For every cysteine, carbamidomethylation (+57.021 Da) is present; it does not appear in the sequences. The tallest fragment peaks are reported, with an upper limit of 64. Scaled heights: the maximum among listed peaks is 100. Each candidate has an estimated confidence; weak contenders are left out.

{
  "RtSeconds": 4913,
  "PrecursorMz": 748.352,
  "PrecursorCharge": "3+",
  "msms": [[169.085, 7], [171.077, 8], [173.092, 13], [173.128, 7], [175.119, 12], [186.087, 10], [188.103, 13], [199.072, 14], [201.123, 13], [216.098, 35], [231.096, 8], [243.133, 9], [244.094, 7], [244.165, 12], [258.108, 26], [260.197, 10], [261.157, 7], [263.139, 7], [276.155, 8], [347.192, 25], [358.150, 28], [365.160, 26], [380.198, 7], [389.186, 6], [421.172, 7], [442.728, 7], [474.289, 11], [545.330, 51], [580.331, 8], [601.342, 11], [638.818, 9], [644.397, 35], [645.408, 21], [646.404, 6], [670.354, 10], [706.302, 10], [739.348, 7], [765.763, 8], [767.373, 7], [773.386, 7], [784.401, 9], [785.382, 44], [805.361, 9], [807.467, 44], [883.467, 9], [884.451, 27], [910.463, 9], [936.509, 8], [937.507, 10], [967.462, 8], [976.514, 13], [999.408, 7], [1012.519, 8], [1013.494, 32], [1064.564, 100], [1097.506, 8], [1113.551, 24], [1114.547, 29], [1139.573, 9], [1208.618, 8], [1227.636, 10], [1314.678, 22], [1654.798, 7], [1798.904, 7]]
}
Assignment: NTNGGQDLESLTEVN[+0.9840]SHVAEK 98%
Mods: deamidation on N15 | Theoretical neutral mass: 2242.0349 Da | Bond coverage: 10 of 20 | Protein's organism: Mus musculus | Order not shown by the fragments: N1-T2, N3-E9, S16-V18, E20-K21
Ions assigned: 188.103 (a2+); 199.072 (b2-NH3+); 216.098 (b2+); 276.155 (y2+); 347.192 (y3+); 442.728 (y8++); 670.354 (y6+); 767.373 (y7-H2O+); 785.382 (y7+); 884.451 (y8+); 999.408 (b10-NH3+); 1013.494 (y9+); 1097.506 (y10-NH3+); 1114.547 (y10+); 1227.636 (y11+); 1314.678 (y12+); 1654.798 (y15-NH3+)

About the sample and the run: The sample was obtained from Mus musculus. Experimental condition: strain: Pkd1 flox/flox; Pax8rtTA; TetOCre; material: primary kidney cell culture; extract: anti-Anks3 immunoprecipitate, 75 kDa gel band. Proteins were cut into peptides with trypsin. Recorded on Q Exactive Plus.